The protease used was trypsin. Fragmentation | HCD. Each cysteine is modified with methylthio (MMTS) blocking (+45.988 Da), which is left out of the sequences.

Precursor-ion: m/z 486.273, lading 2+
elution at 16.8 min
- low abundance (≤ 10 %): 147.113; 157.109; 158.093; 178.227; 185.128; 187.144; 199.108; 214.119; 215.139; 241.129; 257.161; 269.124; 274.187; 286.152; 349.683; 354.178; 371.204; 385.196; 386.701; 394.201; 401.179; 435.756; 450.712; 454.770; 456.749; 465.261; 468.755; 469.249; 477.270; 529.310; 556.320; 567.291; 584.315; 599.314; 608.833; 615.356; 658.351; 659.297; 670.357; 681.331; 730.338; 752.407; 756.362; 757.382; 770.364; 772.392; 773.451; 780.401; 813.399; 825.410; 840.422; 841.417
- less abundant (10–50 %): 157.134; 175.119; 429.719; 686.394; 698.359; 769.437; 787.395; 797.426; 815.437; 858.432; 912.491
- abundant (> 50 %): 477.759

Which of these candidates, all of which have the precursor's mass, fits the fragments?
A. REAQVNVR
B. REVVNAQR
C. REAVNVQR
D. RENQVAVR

Answer: A
The number of matched b and y ions is 10 for A, 5 for B, 6 for C and 8 for D.

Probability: 0.99
Peaks accounted for: p-NH3++ at 477.759, y1 at 175.119, y7 at 815.437, b6 at 698.359, b7 at 797.426, y6 at 686.394, p-H2O++ at 477.270, b5 at 584.315, y1-H2O at 157.109, y2-NH3 at 257.161, y1-NH3 at 158.093, b2 at 286.152, a5 at 556.320, y5 at 615.356, b6-NH3 at 681.331, y3-NH3 at 371.204, b2-NH3 at 269.124, b7-NH3 at 780.401, internal VN at 214.119, y2 at 274.187, b5-NH3 at 567.291, b6++ at 349.683